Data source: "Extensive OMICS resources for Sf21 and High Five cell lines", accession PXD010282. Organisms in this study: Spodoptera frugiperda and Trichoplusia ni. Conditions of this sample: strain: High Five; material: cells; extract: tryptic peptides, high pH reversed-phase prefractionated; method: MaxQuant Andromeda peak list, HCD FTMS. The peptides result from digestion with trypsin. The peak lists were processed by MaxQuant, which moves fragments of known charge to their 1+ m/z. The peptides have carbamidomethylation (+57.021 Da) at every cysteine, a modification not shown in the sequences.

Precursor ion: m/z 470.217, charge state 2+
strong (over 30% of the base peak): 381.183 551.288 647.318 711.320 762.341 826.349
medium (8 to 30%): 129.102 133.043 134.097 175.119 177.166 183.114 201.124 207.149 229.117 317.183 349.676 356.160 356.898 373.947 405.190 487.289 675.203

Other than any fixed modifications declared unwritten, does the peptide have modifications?
Yes. Mods: oxidation on M7.

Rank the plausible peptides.
1. IDCGISM(ox)K | high, 98%

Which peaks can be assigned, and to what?
129.102,y1-H2O
133.043,imm. C(cam)
201.124,a2
229.117,b2
317.183,y3-CH4SO
356.160,y6++
381.183,y3
487.289,y5-CH4SO
551.288,y5
647.318,y6-CH4SO
711.320,y6
826.349,y7

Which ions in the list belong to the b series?
b2.

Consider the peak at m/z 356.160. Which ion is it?
m/z 356.160 is assigned as y6++, that is, the last 6 residues (CGISMK), charge 2+.

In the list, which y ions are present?
y3, y5, y6 and y7.

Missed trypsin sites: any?
No site was missed.